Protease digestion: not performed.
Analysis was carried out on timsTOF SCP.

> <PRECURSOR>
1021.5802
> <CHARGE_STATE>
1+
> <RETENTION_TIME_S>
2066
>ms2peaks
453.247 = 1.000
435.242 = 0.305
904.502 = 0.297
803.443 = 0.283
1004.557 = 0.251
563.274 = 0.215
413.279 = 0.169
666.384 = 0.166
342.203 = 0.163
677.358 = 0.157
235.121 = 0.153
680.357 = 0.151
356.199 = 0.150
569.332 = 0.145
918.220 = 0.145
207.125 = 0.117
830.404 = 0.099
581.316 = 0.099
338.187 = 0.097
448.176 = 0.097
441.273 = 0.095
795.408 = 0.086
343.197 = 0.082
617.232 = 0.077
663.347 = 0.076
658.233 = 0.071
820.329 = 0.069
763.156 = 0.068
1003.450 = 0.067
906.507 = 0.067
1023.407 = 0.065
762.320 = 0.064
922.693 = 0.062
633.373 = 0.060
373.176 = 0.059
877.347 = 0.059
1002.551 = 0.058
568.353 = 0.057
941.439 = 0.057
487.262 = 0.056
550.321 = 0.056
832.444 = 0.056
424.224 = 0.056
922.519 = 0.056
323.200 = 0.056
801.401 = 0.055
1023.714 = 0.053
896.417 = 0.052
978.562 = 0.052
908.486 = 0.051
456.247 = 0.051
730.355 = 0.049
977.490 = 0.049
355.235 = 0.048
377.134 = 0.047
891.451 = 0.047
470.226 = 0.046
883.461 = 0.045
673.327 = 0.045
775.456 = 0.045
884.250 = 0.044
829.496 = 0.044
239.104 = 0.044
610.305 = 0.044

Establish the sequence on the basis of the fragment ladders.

The precursor has m/z 1021.5802 and charge 1+, which gives a neutral mass of 1020.573 Da.

y series, C-terminal end first, starting from the mass of water plus a proton (19.018):
y(n) 356.199: +337.181 = an unresolved gap
y(n) 453.247: +97.048 = P
y(n) 795.408: +342.161 = tentatively R + W, order unknown
y(n) 908.486: +113.078 = L/I
Whole peptide (MH+) minus the last y ion: 113.09 = L/I

Beginning at a proton (1.007), read the b ions from the N-terminus:
b(n) 342.203: +341.196 = an unresolved gap
b(n) 441.273: +99.070 = V
b(n) 569.332: +128.059 = Q
b(n) 666.384: +97.052 = P
b(n) 803.443: +137.059 = H
b(n) 904.502: +101.059 = T
From the last b ion to the whole peptide (MH+, less water): 99.07 = V

Joining the ladders at b 342.203 and y 795.408: 115.02 = D

The sequence assigned to this spectrum is LLDVQPHTV, and its computed mass is 1020.560 Da. Note that the steps do not separate L from I.

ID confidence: confident, 99%
Peak assignments: 356.20 is y3 +HTV, 453.25 is y4 +P, 795.41 is y7 +DVQ, 908.49 is y8 +L, 342.20 is b3 +LLD, 441.27 is b4 +V, 569.33 is b5 +Q, 666.38 is b6 +P, 803.44 is b7 +H, 904.50 is b8 +T, 338.19 is y3-H2O, 435.24 is y4-H2O, 663.35 is y6-NH3, 891.45 is y8-NH3, 413.28 is a4, 775.46 is a7, 207.13 is int. PH-CO, 235.12 is int. PH, 456.25 is int. LDVQ